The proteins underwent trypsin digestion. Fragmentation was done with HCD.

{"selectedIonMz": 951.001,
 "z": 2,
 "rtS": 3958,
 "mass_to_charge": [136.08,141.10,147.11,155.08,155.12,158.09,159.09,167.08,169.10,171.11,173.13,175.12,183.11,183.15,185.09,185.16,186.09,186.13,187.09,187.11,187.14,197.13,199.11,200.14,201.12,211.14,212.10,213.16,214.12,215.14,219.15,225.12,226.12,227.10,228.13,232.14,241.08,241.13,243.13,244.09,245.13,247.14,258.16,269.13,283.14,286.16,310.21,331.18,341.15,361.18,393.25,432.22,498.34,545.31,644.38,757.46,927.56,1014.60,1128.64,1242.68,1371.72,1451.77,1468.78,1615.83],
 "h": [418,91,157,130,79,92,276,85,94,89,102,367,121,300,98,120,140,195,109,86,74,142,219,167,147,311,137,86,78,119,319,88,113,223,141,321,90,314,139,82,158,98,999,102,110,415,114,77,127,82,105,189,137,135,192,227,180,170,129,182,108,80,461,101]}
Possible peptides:
  WVFPENNSGIIVLAEGR, probability 0.99
Modified residues: none; Calculated monoisotopic mass: 1899.9843 Da; Explained intensity: 55%; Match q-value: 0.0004
Annotation: {"a2": 258.16, "y14": 1468.78, "b2": 286.16, "y1": 175.12, "y2": 232.14, "internal VF-CO": 219.15, "imm. W": 159.09, "y7": 757.46, "internal PE": 227.10, "internal PE-CO": 199.11, "y6": 644.38, "y4": 432.22, "y12": 1242.68, "y9": 927.56, "y10": 1014.60, "internal FP": 245.13, "y5": 545.31, "y11": 1128.64, "internal PEN": 341.15, "internal IV-CO": 185.16, "y13": 1371.72, "internal VF": 247.14, "y1-NH3": 158.09, "internal GI": 171.11, "internal IV": 213.16, "internal EN": 244.09, "y3": 361.18, "b13-H2O": 1451.77}